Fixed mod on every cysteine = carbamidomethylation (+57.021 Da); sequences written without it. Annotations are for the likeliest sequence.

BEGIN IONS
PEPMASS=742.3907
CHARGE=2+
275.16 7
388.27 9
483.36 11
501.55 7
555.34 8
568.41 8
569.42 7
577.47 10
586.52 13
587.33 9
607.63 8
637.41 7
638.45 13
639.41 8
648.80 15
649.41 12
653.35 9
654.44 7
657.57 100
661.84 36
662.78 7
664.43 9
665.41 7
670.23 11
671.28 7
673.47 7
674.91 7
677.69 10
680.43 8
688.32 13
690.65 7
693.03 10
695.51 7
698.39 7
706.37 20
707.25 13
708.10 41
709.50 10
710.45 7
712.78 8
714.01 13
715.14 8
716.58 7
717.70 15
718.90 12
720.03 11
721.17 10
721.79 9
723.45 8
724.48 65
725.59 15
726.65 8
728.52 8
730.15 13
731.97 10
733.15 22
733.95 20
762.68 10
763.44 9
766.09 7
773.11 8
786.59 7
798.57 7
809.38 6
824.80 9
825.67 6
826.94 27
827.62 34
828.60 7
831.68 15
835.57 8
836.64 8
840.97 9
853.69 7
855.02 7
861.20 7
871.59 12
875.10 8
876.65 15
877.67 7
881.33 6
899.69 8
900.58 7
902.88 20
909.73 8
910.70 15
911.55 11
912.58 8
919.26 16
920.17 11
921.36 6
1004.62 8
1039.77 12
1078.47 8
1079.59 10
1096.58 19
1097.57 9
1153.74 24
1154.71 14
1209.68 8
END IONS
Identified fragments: y2 at 275.16 | y4 at 501.55 | y6 at 762.68 | y7 at 876.65 | y8 at 1039.77 | y10 at 1153.74 | y10^2+ at 577.47 | y11^2+ at 657.57 | y12^2+ at 714.01 | b4 at 388.27 | b10 at 1096.58 | b11 at 1209.68 | b10-18 at 1078.47 | b10-17 at 1079.59 | y7 13C at 877.67 | b10 13C at 1097.57 | y10 13C at 1154.71
Assignment: GLCGGYNNFIIKK
Certainty: 0.99
Modified residues: only the fixed ones | Elemental formula: C67H106N18O18S | Theoretical neutral mass: 1482.7653 Da | Share of listed intensity explained: 23% | Bonds covered: 10 of 12 | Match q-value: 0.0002 | From protein: ATP synthase gamma chain, chloroplastic (ATPC, P12113) | Position in protein: 121-133

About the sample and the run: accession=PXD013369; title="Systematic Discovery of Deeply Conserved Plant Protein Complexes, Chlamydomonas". Species: Chlamydomonas reinhardtii. Sample details: run type: fraction series; strain: UTEX 2337 (cell wall-less); material: whole cells; extract: nuclear extract (CelLytic PN kit); method: size exclusion fractionation (BioSep-SEC-s4000), Orbitrap Fusion; fraction: 27. Digest: trypsin. MS2 resolution: low (0.5 m/z tolerance).